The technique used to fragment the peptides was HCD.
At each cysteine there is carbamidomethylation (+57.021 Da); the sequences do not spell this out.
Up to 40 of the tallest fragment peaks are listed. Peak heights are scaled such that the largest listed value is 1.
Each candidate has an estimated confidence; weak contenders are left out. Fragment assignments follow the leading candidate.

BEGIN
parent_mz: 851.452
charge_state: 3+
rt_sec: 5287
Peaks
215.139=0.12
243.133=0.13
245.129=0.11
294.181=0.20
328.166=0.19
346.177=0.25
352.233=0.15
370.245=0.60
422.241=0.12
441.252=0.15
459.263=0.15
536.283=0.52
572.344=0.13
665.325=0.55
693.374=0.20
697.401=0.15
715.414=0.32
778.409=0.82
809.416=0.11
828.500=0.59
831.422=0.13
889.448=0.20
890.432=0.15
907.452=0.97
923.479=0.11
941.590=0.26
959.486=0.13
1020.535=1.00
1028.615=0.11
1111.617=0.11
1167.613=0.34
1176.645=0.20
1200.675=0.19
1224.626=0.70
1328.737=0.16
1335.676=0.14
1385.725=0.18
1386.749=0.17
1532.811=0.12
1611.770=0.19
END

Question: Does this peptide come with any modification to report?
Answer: None.

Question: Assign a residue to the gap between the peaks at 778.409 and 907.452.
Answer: Here the gap is 129.043, a match for glutamate (E) with its residue mass of 129.043.

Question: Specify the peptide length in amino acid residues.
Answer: It contains 22 residues.

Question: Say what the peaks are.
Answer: y2 = 294.181; y3 = 422.241; y4 = 536.283; y5 = 665.325; y6 = 778.409; y7 = 907.452; y8 = 1020.535; y9 = 1167.613; y10 = 1224.626; y14 = 1611.770; b3 = 370.245; b6 = 715.414; b7 = 828.500; b8 = 941.590; b9 = 1028.615; b13 2+ = 693.374; b14 = 1532.811; y7-H2O = 889.448; y7-NH3 = 890.432; b3-H2O = 352.233; b6-H2O = 697.401; int TI = 215.139; int LE = 243.133; int PF = 245.129; int PFT-H2O = 328.166; int PFT = 346.177; int IPFT = 459.263; int PFTIL = 572.344

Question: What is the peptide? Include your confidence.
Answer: KQIPFTILSGDQGFLELENQFK (prob. 99%)

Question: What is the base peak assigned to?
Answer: m/z 1020.535 is labelled y8, which refers to the last 8 residues (LELENQFK), charge 1+.

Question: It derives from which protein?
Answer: E3 SUMO-protein ligase ZNF451 (ZNF451, Q9Y4E5), residues 971 to 992.